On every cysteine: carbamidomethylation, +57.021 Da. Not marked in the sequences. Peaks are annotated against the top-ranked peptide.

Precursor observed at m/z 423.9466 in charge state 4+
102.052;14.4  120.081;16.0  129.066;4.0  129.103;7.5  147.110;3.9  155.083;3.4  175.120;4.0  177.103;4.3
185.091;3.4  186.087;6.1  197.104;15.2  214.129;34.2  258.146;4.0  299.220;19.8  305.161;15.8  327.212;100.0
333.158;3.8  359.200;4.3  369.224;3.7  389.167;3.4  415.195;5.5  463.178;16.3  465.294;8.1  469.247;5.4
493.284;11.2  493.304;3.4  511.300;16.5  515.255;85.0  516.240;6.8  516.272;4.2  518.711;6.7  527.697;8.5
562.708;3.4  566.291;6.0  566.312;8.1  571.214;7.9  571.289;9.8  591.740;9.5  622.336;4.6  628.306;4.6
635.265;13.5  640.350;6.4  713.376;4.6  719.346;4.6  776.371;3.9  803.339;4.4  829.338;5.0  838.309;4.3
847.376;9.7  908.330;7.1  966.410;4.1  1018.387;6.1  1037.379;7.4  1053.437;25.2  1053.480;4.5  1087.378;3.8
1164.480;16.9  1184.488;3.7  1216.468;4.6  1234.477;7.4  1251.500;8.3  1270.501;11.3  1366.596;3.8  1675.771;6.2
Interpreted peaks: none
ID: no peptide assigned
Precursor neutral mass: 1691.757 Da

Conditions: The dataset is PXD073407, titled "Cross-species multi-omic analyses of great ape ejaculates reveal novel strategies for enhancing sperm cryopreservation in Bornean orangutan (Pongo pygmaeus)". The study covers Pan troglodytes and Pongo pygmaeus. The sample: material: seminal plasma. Digestion was done with trypsin. The experiment used Orbitrap Fusion as its mass spectrometer.